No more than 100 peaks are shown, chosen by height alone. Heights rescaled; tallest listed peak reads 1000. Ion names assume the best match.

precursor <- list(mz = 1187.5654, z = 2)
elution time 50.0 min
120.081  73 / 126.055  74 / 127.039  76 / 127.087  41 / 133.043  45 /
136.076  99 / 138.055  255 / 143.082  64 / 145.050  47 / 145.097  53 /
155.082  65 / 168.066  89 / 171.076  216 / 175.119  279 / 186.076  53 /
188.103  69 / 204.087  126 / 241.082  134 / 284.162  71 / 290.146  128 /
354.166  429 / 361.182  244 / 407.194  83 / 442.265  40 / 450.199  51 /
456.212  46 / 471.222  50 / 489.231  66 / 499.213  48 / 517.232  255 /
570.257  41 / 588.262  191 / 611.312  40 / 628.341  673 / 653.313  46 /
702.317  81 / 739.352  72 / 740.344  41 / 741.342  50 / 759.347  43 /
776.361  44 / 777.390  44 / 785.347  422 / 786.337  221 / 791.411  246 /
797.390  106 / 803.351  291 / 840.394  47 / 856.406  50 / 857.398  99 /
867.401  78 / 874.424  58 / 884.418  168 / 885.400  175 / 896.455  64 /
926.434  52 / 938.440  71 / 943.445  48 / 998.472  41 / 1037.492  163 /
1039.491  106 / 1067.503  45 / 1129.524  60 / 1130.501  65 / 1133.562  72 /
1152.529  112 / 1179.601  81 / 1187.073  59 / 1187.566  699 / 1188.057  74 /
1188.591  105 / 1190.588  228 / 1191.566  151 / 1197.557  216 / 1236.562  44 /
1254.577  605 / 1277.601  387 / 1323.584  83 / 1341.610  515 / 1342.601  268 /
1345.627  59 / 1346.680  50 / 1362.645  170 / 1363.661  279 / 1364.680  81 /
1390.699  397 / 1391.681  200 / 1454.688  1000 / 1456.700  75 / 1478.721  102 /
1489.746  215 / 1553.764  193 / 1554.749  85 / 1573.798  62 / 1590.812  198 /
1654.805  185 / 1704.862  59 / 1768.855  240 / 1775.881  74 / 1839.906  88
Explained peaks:
136.076  immonium Y
175.119  y1
290.146  y2
361.182  y3
611.312  y6-NH3
628.341  y6
777.390  y15++
791.411  y7
803.351  b7-H2O
938.440  y8
998.472  b19-H2O++
1039.491  y9
1133.562  y11-CH4SO
1187.566  prec++
1188.057  prec++ isotope
1190.588  y12-CH4SO
1197.557  y11
1236.562  y12-H2O
1254.577  y12
1341.610  y13
1390.699  y14-CH4SO
1454.688  y14
1553.764  y15
First choice: KDLYAN[+0.9840]N[+0.9840]VLSGGTTM[+15.9949]YPGIADR
Confidence: more likely than not
Measured neutral mass: 2373.116 Da

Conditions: This sample is of Homo sapiens origin. The sample was digested using trypsin.